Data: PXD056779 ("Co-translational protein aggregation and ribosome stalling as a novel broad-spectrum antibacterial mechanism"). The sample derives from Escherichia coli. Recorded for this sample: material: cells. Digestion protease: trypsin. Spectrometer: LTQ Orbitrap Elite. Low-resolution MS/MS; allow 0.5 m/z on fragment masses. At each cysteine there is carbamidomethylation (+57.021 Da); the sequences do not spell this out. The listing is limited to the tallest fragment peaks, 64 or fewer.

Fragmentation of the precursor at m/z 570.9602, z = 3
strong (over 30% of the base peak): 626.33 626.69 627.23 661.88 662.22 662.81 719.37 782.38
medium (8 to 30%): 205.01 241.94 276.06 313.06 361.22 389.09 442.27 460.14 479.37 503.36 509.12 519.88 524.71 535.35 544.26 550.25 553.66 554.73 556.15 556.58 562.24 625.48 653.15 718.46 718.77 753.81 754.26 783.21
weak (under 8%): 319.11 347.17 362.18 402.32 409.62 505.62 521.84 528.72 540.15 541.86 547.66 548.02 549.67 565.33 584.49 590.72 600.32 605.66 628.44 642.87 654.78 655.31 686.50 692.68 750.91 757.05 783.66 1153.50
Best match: FGAIAGCM[Oxidation]VTEGVVKR (90%)
Modified residues: oxidation on M8 | Theoretical neutral mass: 1709.8593 Da | Precursor mass error: -0.3 ppm | Share of listed intensity explained: 34% | Cleavages seen: 8 of 15 | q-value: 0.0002 | Protein's organism: Escherichia coli | Neutral mass: 1709.859 Da
Ions assigned: 402.32 is y(3) | 626.69 is y(11)^2+ | 661.88 is y(12)^2+ | 718.46 is y(13)^2+ | 479.37 is y(13)^3+ | 753.81 is y(14)^2+ | 782.38 is y(15)^2+ | 205.01 is b(2) | 276.06 is b(3) | 389.09 is b(4) | 460.14 is b(5) | 1153.50 is b(11) | 605.66 is b(12)^2+ | 655.31 is b(13)^2+ | 442.27 is b(5)-H2O | 361.22 is a(4)